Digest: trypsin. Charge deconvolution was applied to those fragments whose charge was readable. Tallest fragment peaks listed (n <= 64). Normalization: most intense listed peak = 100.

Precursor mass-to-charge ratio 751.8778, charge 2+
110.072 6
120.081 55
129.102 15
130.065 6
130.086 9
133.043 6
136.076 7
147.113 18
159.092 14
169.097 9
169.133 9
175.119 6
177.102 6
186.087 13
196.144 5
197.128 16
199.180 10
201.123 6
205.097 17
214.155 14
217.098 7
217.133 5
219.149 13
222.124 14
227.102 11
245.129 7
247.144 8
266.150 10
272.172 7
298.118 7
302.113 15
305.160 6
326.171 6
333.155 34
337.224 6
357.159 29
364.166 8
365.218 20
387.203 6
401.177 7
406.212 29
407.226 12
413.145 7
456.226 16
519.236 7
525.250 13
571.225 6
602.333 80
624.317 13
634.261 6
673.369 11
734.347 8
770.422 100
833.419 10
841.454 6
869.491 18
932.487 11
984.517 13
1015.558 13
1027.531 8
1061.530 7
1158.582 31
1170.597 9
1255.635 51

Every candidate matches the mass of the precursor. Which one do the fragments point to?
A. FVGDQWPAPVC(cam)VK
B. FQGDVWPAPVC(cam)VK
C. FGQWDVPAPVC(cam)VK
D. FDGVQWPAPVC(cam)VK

The peptide is FGQWDVPAPVC(cam)VK (C). Per candidate, the matched b and y ions number 6 for A, 7 for B, 12 for C and 5 for D.

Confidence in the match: 0.99
Peak labels:
m/z 120.081: imm. F
m/z 129.102: y1-18
m/z 130.086: y1-17
m/z 133.043: imm. C(cam)
m/z 147.113: y1
m/z 159.092: imm. W
m/z 169.097: internal PA
m/z 169.133: internal VP-28
m/z 177.102: a2
m/z 186.087: internal GQ
m/z 197.128: internal VP
m/z 205.097: b2
m/z 266.150: internal PAP
m/z 302.113: internal WD
m/z 305.160: a3
m/z 333.155: b3
m/z 357.159: internal PVC(cam)
m/z 365.218: internal VPAP
m/z 406.212: y3
m/z 456.226: internal PVC(cam)V
m/z 519.236: b4
m/z 525.250: internal PAPVC(cam)
m/z 602.333: y5
m/z 624.317: internal PAPVC(cam)V
m/z 634.261: b5
m/z 673.369: y6
m/z 770.422: y7
m/z 869.491: y8
m/z 984.517: y9
m/z 1170.597: y10